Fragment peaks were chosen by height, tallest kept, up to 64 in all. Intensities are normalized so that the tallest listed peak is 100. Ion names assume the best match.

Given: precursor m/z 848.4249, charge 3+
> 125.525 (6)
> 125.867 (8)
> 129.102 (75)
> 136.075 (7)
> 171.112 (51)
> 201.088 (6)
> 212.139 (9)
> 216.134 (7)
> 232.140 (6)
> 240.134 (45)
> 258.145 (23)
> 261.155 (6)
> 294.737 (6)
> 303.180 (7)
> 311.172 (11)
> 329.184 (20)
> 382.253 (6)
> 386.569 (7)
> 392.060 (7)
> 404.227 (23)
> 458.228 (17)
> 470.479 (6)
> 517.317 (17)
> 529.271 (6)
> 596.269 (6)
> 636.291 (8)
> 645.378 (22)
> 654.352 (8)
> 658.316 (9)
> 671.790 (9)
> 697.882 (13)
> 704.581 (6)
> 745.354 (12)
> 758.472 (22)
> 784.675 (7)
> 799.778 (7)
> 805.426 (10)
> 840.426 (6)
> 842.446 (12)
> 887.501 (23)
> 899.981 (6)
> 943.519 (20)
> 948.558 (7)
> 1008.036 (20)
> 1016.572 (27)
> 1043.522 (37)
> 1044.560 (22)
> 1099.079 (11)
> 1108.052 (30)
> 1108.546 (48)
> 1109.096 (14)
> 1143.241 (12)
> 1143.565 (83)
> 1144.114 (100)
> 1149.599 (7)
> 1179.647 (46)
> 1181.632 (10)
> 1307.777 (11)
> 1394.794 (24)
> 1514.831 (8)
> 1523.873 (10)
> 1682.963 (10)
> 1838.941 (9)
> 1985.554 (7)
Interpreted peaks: 136.075 [imm. Y], 232.140 [y2], 240.134 [b2-H2O], 258.145 [b2], 303.180 [y3], 311.172 [b3-H2O], 329.184 [b3], 404.227 [y4], 458.228 [b4], 517.317 [y5], 529.271 [b5], 645.378 [y6], 654.352 [y11++], 658.316 [b6], 697.882 [y12++], 745.354 [b7], 840.426 [b8-H2O], 887.501 [y8], 899.981 [y15++], 1043.522 [y18++], 1108.052 [y19++], 1108.546 [y19++ isotope], 1143.565 [y20++]
Candidate: [Acetyl]-SKAEAESLYQSKYEELQITAGR (confidence 99%)
Mods: acetylation on the N-terminus; Formula: C110H175N29O40; Taxon: Homo sapiens; Observed mass: 2542.253 Da

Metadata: Sample origin: Homo sapiens. The sample was digested using trypsin. Note that fragmentation was by HCD.